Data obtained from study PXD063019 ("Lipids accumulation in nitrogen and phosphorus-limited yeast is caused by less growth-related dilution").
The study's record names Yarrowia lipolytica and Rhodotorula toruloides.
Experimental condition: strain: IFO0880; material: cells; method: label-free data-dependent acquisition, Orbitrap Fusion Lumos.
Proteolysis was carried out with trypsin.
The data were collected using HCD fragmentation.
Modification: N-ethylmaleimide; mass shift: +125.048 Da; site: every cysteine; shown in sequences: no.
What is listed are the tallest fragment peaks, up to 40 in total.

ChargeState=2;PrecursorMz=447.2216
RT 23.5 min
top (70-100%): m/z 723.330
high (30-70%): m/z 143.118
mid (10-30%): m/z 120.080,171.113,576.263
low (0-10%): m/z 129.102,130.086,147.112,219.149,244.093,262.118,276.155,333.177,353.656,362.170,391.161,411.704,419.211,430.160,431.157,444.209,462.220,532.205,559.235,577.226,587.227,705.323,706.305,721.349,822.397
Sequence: AVFNEGEK - 99%
Calculated monoisotopic mass: 892.4290 Da | Precursor error: -0.4 ppm | Matched intensity: 96% | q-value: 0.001 | Precursor neutral mass: 892.429 Da | Residues whose order the peaks leave open: none
Assignments: [(120.08, "imm(F)"), (129.10, "y(1)-18"), (130.09, "y(1)-17"), (143.12, "a(2)"), (147.11, "y(1)"), (171.11, "b(2)"), (244.09, "internal-NE"), (262.12, "internal-FN"), (276.16, "y(2)"), (333.18, "y(3)"), (353.66, "y(6)-17^2+"), (362.17, "y(6)^2+"), (391.16, "internal-FNE"), (411.70, "y(7)^2+"), (430.16, "internal-NEGE"), (444.21, "y(4)-18"), (462.22, "y(4)"), (559.24, "y(5)-17"), (576.26, "y(5)"), (705.32, "y(6)-18"), (706.31, "y(6)-17"), (723.33, "y(6)"), (822.40, "y(7)")]